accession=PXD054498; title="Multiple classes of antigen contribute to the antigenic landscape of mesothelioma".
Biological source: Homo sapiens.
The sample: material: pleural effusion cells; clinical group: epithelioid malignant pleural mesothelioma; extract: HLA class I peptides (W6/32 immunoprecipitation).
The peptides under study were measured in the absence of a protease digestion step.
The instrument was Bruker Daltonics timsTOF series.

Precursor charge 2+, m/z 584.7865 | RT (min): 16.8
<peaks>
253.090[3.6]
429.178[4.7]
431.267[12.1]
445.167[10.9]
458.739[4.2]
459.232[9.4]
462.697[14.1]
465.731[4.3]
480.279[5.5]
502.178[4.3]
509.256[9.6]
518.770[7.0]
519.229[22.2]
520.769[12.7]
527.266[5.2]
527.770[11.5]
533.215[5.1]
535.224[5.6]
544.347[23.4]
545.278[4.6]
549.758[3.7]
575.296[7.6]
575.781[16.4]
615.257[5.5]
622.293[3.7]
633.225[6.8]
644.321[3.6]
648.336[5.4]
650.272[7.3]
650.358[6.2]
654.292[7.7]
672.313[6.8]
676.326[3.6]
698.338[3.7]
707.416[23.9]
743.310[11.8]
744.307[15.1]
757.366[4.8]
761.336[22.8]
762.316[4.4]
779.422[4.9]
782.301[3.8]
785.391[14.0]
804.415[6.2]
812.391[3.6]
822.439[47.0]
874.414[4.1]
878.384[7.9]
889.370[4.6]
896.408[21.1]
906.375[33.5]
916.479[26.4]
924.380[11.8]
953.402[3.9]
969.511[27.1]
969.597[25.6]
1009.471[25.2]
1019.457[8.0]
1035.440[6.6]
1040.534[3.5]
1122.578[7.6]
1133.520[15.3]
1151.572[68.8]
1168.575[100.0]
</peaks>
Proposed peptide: DHHENKYLL (99%)
Monoisotopic mass: 1167.5673 Da; Backbone bonds with an ion: 8 of 8; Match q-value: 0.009; Protein match: Short transient receptor potential channel 4-associated protein (TRPC4AP, Q8TEL6); Measured neutral mass: 1167.558 Da
Peak identities: 253.090 -> b2, 458.739 -> y7²⁺, 462.697 -> b7²⁺, 518.770 -> y8-NH3²⁺, 519.229 -> b8²⁺, 527.266 -> y8²⁺, 575.781 -> parent-H2O²⁺, 633.225 -> b5, 650.358 -> y5, 743.310 -> b6-H2O, 744.307 -> b6-NH3, 761.336 -> b6, 779.422 -> y6, 906.375 -> b7-H2O, 916.479 -> y7, 924.380 -> b7, 1019.457 -> b8-H2O